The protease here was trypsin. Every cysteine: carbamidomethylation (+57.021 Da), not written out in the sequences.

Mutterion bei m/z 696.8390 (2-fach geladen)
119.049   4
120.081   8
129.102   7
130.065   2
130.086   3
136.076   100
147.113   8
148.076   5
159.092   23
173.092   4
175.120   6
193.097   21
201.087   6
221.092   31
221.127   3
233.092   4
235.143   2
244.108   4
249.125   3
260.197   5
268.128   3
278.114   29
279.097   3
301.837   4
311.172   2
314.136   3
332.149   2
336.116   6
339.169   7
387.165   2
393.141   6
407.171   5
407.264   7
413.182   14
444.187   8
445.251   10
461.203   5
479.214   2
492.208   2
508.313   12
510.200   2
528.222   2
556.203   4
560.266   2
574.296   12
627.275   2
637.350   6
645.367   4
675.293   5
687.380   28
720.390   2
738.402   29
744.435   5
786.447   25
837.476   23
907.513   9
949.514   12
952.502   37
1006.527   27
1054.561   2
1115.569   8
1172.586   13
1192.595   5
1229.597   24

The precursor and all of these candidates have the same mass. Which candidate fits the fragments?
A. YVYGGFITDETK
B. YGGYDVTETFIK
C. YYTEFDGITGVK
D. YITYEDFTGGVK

Option B.

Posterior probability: 0.99
Interpreted peaks: immonium F at 120.081, y1-H2O at 129.102, y1-NH3 at 130.086, immonium Y at 136.076, y1 at 147.113, a2 at 193.097, b2 at 221.092, internal-TF-CO at 221.127, internal-TF at 249.125, y2 at 260.197, b3 at 278.114, internal-YD at 279.097, internal-GYD at 336.116, internal-GGYD at 393.141, y3 at 407.264, internal-YDVT at 479.214, y4 at 508.313, b5 at 556.203, y5 at 637.350, y6-H2O at 720.390, y6 at 738.402, y7 at 837.476, y8 at 952.502, y9 at 1115.569, y10 at 1172.586, y11 at 1229.597